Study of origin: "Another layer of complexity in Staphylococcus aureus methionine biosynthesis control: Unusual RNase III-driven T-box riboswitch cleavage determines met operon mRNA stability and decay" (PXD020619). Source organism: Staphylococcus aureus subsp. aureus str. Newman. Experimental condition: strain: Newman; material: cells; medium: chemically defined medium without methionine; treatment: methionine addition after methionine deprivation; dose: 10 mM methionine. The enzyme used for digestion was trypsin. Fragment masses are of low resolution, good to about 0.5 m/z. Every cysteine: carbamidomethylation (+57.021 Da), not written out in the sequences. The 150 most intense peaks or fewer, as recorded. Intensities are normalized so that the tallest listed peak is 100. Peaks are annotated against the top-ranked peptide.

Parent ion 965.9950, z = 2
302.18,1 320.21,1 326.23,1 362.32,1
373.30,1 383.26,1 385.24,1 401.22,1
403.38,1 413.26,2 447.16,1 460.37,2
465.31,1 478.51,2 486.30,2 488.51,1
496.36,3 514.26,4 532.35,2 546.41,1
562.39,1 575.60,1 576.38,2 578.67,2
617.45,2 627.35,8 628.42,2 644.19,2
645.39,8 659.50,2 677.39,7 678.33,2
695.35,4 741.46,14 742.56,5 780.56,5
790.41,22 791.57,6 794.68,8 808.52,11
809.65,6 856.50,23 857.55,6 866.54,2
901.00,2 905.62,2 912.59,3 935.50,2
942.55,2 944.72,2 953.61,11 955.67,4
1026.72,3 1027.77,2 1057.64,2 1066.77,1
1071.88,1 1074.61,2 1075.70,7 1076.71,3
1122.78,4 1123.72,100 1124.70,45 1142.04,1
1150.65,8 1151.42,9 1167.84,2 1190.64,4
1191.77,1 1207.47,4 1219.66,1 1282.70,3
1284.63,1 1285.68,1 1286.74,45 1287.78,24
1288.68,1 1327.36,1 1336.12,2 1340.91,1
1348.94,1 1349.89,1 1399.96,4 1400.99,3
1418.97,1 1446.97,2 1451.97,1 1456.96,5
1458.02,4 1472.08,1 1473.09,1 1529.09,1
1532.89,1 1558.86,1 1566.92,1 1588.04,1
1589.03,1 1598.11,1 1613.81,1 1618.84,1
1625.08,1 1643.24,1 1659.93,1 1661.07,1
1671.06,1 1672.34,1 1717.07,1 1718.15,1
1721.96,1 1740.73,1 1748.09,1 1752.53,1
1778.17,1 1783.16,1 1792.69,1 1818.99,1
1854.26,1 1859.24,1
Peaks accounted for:
* 741.46 = y7
* 856.50 = y8 +D
* 955.67 = y9 +V
* 1026.72 = y10 +A
* 1123.72 = y11 +P
* 1286.74 = y12 +Y
* 1399.96 = y13 +I
* 1456.96 = y14 +G
* 794.68 = y15 2+ +M
* 645.39 = b6
* 808.52 = b7 +Y
* 1075.70 = b10 +PAV
* 1190.64 = b11 +D
* 1287.78 = b12 +P
* 790.41 = b7-H2O
* 617.45 = a6
* 780.56 = a7
* 627.35 = b6-H2O or y6-NH3
* 742.56 = y7 isotope
* 791.57 = b7-H2O isotope
* 809.65 = b7 isotope
* 857.55 = y8 isotope
* 1027.77 = y10 isotope
* 1076.71 = b10 isotope
* 1124.70 = y11 isotope
* 1191.77 = b11 isotope
* 1288.68 = b12 isotope
* 1400.99 = y13 isotope
* 1458.02 = y14 isotope
Putative IDs: {"LTEMGIYPAVDPLASTSR[+10.0083]": 0.99}
Modified residues: a heavy SILAC label on R18
Chemical formula: C78[13C]6H137N17[15N]4O28S
Bonds covered: 10 of 17
Protein match: ATP synthase subunit beta (atpD, A6QIU7)
Residues: 332-349
Organism: Staphylococcus aureus
Measured neutral mass: 1929.975 Da
Residues the ladder does not order: L1-E3, L13-R18